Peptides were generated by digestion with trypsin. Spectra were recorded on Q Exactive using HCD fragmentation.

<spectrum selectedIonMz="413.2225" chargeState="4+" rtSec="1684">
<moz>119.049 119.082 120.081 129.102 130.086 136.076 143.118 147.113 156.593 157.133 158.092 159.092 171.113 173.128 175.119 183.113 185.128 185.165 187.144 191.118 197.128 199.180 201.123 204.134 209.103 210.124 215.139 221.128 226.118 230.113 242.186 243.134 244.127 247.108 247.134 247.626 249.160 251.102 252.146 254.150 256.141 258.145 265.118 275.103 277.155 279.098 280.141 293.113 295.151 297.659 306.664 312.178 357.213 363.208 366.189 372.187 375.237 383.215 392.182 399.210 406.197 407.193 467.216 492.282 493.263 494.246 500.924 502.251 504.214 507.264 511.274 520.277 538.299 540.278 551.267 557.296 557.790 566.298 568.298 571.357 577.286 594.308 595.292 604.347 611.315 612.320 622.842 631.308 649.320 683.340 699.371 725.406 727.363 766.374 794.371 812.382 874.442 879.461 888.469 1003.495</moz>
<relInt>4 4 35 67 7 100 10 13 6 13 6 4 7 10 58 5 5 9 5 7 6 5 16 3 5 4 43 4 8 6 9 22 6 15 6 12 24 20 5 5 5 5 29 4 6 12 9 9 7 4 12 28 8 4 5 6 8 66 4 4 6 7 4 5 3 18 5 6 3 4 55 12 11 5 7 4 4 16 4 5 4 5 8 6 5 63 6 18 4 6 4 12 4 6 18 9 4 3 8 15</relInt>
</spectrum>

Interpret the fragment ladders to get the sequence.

Precursor: m/z 413.2225; charge: 4+; neutral mass: 1648.861 Da.

For the y series, read from the C-terminus and start from water plus a proton (19.018):
y1 175.119: +156.101 = R
y2 312.178: +137.059 = H
y3 383.215: +71.037 = A
y4 511.274: +128.059 = Q
y5 612.320: +101.046 = T
y6 725.406: +113.086 = L/I
y7 888.469: +163.063 = Y
y8 1003.495: +115.026 = D
The gap from the last y ion to the whole peptide (MH+) is 646.37, which corresponds to residues left unassigned

b series, reading in from the N-terminus, initial value a proton (1.007):
b2 243.134: +242.127 = possibly E + L/I, or K + N
b3 406.197: +163.063 = Y

The complement of y 1003.495 lies 241.18 from b 406.197: possibly K + L/I

That gives <242.127>Y<241.18>DYLTQAHR; these steps do not settle the rest. L is written for L/I.

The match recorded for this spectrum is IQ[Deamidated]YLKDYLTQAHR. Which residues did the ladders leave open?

Gap 242.127 -> IQ[Deamidated] (242.127)
Gap 241.18 -> LK (241.179)
Peptide mass: 1648.857 Da (calculated).

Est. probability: 0.98
Assigned peaks: Y immonium 136.08, y2²⁺ 156.59, y1-NH3 158.09, y1 175.12, internal-AH 209.10, a2 215.14, internal-TQ 230.11, internal-LK 242.19, b2 243.13, internal-KD 244.13, y4-NH3²⁺ 247.63, internal-YL-CO 249.16, internal-DY-CO 251.10, y4²⁺ 256.14, internal-Q[Deamidated]Y-CO 265.12, internal-YL 277.16, internal-DY 279.10, internal-Q[Deamidated]Y 293.11, y2-NH3 295.15, y5-H2O²⁺ 297.66, y5²⁺ 306.66, y2 312.18, internal-LKD 357.21, y6²⁺ 363.21, y3-NH3 366.19, y3 383.22, internal-DYL 392.18, b3 406.20, internal-KDY 407.19, y4-H2O 493.26, y4-NH3 494.25, y8²⁺ 502.25, y4 511.27, internal-YLKD 520.28, y9-H2O²⁺ 557.30, y9-NH3²⁺ 557.79, y9²⁺ 566.30, y5-H2O 594.31, y5-NH3 595.29, y5 612.32, y10²⁺ 622.84, y6 725.41, y7 888.47, y8 1003.50